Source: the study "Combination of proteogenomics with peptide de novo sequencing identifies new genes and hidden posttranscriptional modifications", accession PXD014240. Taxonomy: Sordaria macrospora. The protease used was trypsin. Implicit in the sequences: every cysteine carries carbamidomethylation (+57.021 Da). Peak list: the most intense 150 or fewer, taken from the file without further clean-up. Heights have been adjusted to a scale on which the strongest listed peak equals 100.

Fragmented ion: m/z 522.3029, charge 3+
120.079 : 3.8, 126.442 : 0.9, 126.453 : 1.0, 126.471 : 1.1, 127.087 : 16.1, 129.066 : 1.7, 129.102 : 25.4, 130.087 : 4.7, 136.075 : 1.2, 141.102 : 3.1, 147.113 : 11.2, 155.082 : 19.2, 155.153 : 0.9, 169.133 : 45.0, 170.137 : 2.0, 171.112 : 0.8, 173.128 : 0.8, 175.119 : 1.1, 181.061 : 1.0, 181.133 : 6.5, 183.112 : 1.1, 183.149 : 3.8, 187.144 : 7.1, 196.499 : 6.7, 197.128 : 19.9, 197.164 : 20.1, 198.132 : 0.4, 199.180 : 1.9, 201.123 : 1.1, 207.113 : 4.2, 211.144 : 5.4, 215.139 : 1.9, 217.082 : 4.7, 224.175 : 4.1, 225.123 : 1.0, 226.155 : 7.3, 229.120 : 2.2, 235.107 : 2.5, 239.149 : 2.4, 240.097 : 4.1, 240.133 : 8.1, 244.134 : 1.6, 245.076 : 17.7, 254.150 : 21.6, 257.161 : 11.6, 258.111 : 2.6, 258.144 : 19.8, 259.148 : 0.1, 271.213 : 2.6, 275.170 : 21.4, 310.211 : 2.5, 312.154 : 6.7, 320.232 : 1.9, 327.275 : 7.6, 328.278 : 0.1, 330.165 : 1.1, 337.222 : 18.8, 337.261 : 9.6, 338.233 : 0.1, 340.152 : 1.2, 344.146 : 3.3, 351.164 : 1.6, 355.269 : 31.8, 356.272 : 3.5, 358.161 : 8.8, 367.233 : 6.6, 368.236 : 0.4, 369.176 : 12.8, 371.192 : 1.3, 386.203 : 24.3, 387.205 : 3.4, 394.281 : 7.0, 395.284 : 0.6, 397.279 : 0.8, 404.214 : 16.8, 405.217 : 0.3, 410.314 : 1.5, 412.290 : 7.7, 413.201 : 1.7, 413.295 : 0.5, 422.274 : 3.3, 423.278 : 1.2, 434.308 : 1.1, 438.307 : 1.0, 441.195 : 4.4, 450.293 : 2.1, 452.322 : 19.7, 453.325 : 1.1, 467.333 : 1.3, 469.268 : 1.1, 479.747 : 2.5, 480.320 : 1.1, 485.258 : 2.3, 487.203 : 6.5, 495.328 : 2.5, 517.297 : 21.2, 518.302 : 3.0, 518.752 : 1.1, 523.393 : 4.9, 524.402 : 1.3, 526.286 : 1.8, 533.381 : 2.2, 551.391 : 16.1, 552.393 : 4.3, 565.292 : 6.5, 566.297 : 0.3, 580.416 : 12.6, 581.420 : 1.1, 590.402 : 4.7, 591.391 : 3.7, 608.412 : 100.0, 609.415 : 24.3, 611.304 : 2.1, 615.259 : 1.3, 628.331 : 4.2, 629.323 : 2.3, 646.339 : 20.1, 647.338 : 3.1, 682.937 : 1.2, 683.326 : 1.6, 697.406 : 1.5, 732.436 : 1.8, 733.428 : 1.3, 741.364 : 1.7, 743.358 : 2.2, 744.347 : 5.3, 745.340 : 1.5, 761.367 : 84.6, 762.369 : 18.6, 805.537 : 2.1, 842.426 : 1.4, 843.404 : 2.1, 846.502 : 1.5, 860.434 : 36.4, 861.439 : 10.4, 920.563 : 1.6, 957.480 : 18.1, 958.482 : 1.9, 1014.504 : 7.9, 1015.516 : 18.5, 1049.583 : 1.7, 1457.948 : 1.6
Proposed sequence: KILPVGPVDEIEQK
Probability: 99%
Modified residues: none | Molecular formula: C71H121N17O22 | Monoisotopic mass: 1563.8872 Da | Error: -0.2 ppm | Matched intensity: 80% | Backbone bonds with an ion: 11 of 13 | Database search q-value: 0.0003 | Precursor neutral mass: 1563.887 Da
Peak assignments: 147.113: y1, 275.170: y2, 404.214: y3, 517.297: y4, 646.339: y5, 761.367: y6, 860.434: y7, 957.480: y8, 1014.504: y9, 355.269: b3, 452.322: b4, 551.391: b5, 608.412: b6, 129.102: y1-H2O, 130.087: y1-NH3, 257.161: y2-H2O, 258.144: y2-NH3, 386.203: y3-H2O, 628.331: y5-H2O, 743.358: y6-H2O, 744.347: y6-NH3, 842.426: y7-H2O, 843.404: y7-NH3, 224.175: b2-H2O, 337.261: b3-H2O, 169.133: b3-H2O^2, 434.308: b4-H2O, 533.381: b5-H2O, 590.402: b6-H2O, 591.391: b6-NH3, 327.275: a3, 523.393: a5, 580.416: a6, 127.087: int GP-CO, 155.082: int GP, 183.149: int LP-CO, 197.128: int PV, 211.144: int LP, 217.082: int DE-CO, 245.076: int DE, 254.150: int PVG, 310.211: int LPV, 312.154: int PVD, 340.152: int DEI-H2O, 344.146: int VDE, 358.161: int DEI, 367.233: int LPVG, 369.176: int GPVD, 371.192: int IEQ, 441.195: int PVDE, 487.203: int DEIE, 565.292: int PVGPVD, 683.326: int PVDEIE, 198.132: int PV+i, 259.148: y2-NH3+i, 328.278: a3+i, 356.272: b3+i, 368.236: int LPVG+i, 387.205: y3-H2O+i, 405.217: y3+i, 453.325: b4+i, 518.302: y4+i, 552.393: b5+i, 566.297: int PVGPVD+i, 581.420: a6+i, 609.415: b6+i, 647.338: y5+i, 762.369: y6+i, 861.439: y7+i, 958.482: y8+i